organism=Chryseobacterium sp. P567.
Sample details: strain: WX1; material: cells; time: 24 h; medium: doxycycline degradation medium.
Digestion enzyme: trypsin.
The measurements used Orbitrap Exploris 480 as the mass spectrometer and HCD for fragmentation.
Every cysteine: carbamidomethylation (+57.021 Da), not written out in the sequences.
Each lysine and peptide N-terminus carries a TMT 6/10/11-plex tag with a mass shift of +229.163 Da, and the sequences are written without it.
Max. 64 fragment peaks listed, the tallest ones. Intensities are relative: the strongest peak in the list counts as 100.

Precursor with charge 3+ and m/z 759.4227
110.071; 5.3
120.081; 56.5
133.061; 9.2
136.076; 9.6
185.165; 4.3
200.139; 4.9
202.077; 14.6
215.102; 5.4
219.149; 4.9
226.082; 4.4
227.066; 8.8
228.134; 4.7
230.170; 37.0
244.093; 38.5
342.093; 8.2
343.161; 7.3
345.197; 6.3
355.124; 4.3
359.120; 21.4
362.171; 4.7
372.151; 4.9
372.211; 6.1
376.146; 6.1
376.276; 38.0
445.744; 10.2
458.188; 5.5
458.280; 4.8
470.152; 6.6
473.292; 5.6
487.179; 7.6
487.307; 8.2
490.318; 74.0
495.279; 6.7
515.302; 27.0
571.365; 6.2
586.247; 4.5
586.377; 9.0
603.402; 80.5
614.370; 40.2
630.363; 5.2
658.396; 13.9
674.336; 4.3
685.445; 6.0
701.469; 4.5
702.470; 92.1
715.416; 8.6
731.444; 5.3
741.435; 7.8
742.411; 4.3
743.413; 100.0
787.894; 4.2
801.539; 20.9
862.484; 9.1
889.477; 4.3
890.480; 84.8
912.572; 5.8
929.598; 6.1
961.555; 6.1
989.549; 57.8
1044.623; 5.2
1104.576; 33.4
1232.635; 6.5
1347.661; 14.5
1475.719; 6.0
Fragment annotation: 376.28 -> y(1) | 490.32 -> y(2) | 603.40 -> y(3) | 702.47 -> y(4) | 801.54 -> y(5) | 929.60 -> y(6) | 1044.62 -> y(7) | 345.20 -> b(1) | 515.30 -> b(3) | 614.37 -> b(4) | 743.41 -> b(5) | 890.48 -> b(6) | 989.55 -> b(7) | 1104.58 -> b(8) | 1232.64 -> b(9) | 1347.66 -> b(10) | 1475.72 -> b(11) | 473.29 -> y(2)-NH3 | 586.38 -> y(3)-NH3 | 685.45 -> y(4)-NH3 | 912.57 -> y(6)-NH3 | 487.31 -> a(3) | 715.42 -> a(5) | 862.48 -> a(6) | 961.56 -> a(7) | 200.14 -> internal QV-CO | 215.10 -> internal VD | 228.13 -> internal QV | 244.09 -> internal DQ | 343.16 -> internal VDQ | 359.12 -> internal DQD | 362.17 -> internal FVD | 372.15 -> internal QDQ | 458.19 -> internal VDQD | 487.18 -> internal DQDQ | 120.08 -> Imm-F | 230.17 -> intact tag
Putative peptide: DGIVEFVDQDQVVLNK
Confidence: near certain
Formula: C96[13C]8H168N22[15N]2O32
Theoretical neutral mass: 2275.2466 Da
Intensity explained: 84%
Backbone bonds with an ion: 14 of 15
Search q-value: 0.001